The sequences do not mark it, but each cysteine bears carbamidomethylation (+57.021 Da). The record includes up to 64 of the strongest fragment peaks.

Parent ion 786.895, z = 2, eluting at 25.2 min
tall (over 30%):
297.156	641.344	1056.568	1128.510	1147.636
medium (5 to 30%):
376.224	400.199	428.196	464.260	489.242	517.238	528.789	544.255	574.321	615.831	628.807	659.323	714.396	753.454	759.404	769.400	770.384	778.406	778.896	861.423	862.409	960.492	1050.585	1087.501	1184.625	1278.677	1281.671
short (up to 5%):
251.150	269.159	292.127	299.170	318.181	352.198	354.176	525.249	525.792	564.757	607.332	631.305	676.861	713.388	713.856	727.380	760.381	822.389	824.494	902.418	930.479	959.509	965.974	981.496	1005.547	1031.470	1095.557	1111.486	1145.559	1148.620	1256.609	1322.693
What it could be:
- YGAPGAPSLAEDVVAR (confidence 60%)
Fragment ions: 292.127 (b3); 297.156 (internal APGA); 428.196 (b5-H2O); 489.242 (a6); 517.238 (b6); 528.789 (y10++); 641.344 (y13++); 676.861 (y14++); 759.404 (y7); 959.509 (y9); 1056.568 (y10); 1111.486 (b12-H2O); 1184.625 (y12); 1281.671 (y13)

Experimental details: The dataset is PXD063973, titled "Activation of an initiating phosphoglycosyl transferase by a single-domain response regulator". The sample was taken from Myxococcus xanthus DK 1622. Conditions of this sample: strain: DK1622 background; material: cells. Digestion protease: trypsin. Recorded with HCD fragmentation (instrument: Orbitrap Exploris 480).